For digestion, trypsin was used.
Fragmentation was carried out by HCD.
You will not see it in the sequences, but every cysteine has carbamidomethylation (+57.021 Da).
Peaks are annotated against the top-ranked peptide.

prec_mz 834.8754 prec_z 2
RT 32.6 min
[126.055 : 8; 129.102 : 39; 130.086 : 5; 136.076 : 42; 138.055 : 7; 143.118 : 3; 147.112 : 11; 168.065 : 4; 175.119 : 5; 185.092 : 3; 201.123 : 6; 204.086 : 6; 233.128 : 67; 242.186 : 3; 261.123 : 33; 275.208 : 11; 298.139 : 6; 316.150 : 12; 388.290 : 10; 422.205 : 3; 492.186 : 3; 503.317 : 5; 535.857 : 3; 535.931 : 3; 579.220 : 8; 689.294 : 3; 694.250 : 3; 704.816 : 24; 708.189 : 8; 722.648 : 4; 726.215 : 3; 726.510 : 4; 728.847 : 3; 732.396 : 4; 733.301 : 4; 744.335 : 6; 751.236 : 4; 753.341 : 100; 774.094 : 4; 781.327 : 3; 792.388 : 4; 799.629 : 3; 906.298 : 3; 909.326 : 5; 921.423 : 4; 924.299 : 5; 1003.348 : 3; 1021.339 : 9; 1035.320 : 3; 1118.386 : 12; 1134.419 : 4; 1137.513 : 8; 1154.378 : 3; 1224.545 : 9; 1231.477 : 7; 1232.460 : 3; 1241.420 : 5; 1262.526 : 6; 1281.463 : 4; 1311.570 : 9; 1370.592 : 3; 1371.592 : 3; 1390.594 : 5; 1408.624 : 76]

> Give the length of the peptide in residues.
Residue count: 14.

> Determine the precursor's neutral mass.
Computed: 1667.736 Da. Method: (m/z − 1.00728) × 2.

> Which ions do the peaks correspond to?
y1 +K = 147.112, y2 +K = 275.208, y3 +I = 388.290, y4 +D = 503.317, y6 +CE = 792.388, y7 +E = 921.423, y9 +SE = 1137.513, y10 +S = 1224.545, y11 +S = 1311.570, y12 +P = 1408.624, y12²⁺ = 704.816, y13²⁺ +P = 753.341, b2 +YP = 261.123, b11 = 1281.463, y1-H2O = 129.102, y1-NH3 = 130.086, y12-H2O = 1390.594, y13-H2O²⁺ = 744.335, a2 = 233.128, internal PS = 185.092, internal IK = 242.186, imm. Y = 136.076

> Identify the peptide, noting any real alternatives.
YPPSSSEECEDIKK (99%)

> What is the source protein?
Polyamine-modulated factor 1-binding protein 1 (PMFBP1, Q8TBY8), residues 293 to 306.